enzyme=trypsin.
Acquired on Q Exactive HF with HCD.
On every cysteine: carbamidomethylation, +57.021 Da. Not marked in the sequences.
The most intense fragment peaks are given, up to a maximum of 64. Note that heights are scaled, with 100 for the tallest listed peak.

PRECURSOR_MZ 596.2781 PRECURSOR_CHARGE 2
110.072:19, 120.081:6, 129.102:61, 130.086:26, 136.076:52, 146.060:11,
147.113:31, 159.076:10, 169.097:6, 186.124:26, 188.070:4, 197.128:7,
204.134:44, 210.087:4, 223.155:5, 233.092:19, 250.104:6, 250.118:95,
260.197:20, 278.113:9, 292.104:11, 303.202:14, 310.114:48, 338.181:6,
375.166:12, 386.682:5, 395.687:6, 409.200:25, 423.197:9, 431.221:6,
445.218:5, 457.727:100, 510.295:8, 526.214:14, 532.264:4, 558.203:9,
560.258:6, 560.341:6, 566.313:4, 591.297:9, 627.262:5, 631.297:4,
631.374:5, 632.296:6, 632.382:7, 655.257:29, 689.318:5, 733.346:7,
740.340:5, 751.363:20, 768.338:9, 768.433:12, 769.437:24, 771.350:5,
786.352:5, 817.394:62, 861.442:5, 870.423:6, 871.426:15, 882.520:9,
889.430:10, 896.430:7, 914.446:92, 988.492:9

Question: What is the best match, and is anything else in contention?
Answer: NYPPESDEIK - firm, 99%

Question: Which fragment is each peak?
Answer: 129.102 -> y1-H2O; 130.086 -> y1-NH3; 136.076 -> imm. Y; 147.113 -> y1; 250.118 -> a2; 260.197 -> y2; 278.113 -> b2; 375.166 -> b3; 409.200 -> y7++; 457.727 -> y8++; 526.214 -> int PPESD; 558.203 -> int PESDE; 591.297 -> y5; 655.257 -> int PPESDE; 817.394 -> y7; 896.430 -> y8-H2O; 914.446 -> y8

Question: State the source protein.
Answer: Adenylate kinase 5, chloroplastic (At5g35170, Q8VYL1, Arabidopsis thaliana), residues 217 to 226; number of other genes with the same peptide: 3.

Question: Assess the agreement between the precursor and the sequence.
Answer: Compared with the calculated m/z (596.2800), the error amounts to -3.3 ppm.